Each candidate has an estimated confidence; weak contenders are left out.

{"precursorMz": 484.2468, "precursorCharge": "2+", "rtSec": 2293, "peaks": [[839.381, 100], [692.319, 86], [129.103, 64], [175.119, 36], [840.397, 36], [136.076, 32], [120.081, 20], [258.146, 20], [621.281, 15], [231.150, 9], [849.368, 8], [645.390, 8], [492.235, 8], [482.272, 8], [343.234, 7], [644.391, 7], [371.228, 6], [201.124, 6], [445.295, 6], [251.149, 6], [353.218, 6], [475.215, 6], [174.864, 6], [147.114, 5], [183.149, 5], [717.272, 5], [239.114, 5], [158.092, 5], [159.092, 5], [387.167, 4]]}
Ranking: {"KFAEWMR": "99%"}
Molecular formula: C45H66N12O10S
Calculated mass: 966.4746 Da
Share of listed intensity explained: 53%
Bonds covered: 5 of 6
Protein match: Pyruvate carboxylase (pyc, Q57BA2)
Position in protein: 534-540
Organism: Brucella abortus
Measured neutral mass: 966.479 Da
Fragment ions:
m/z 120.081: immonium F
m/z 158.092: y(1)-NH3
m/z 159.092: immonium W
m/z 175.119: y(1)
m/z 387.167: int AEW
m/z 475.215: y(3)-NH3
m/z 492.235: y(3)
m/z 621.281: y(4)
m/z 692.319: y(5)
m/z 839.381: y(6)

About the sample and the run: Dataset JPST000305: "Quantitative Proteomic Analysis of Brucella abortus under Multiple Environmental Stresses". The sample under study is from Brucella abortus. Recorded for this sample: strain: 104-M; material: cells. Peptides were produced with trypsin as the protease. Instrument of acquisition: Q Exactive.